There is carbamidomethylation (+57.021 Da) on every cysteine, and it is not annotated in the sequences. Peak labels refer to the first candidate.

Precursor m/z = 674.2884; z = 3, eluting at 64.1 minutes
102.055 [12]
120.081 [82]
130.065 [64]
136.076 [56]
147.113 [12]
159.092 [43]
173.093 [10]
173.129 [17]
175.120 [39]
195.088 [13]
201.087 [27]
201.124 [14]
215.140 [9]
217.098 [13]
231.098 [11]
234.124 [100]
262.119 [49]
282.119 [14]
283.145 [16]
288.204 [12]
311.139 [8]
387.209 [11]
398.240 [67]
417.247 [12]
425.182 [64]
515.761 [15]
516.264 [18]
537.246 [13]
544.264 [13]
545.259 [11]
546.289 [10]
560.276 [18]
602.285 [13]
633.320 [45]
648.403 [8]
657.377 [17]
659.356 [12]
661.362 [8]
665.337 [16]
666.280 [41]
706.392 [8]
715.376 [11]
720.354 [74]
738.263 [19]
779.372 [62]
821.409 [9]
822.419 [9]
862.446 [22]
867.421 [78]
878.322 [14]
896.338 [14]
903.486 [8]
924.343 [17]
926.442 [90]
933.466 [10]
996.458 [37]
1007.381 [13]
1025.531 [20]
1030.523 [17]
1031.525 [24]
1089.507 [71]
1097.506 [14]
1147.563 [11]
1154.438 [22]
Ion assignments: {"y_1": 175.120, "y_2": 288.204, "y_3": 417.247, "y_4": 546.289, "y_5": 633.320, "y_6": 720.354, "y_7": 867.421, "y_8": 996.458, "y_9": 1097.506, "b_2": 195.088, "b_3": 282.119, "b_7": 738.263, "b_8": 924.343, "b_10": 1154.438, "b_9-H2O": 1007.381, "imm(E)": 102.055, "imm(F)": 120.081, "imm(W)": 159.092}
Candidate peptides:
1. GHSPEDDWTEFSSEEIR (0.99)
Mods: none | Formula: C86H121N23O34 | Theoretical neutral mass: 2019.8446 Da | Precursor error: -0.6 ppm | Explained intensity: 33% | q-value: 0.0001 | From protein: Ankyrin-3 (Ank3, O70511) | Species: Rattus norvegicus | Precursor neutral mass: 2019.843 Da | Order not fixed by the main ion series: G1-H2, P4-D7

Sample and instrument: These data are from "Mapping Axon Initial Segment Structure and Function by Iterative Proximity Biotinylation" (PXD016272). The sample under study is from Rattus norvegicus. Recorded for this sample: strain: Sprague-Dawley; material: primary hippocampal neurons; extract: streptavidin pull-down of biotinylated proteins. Protease for the digest: trypsin. Acquired with HCD fragmentation.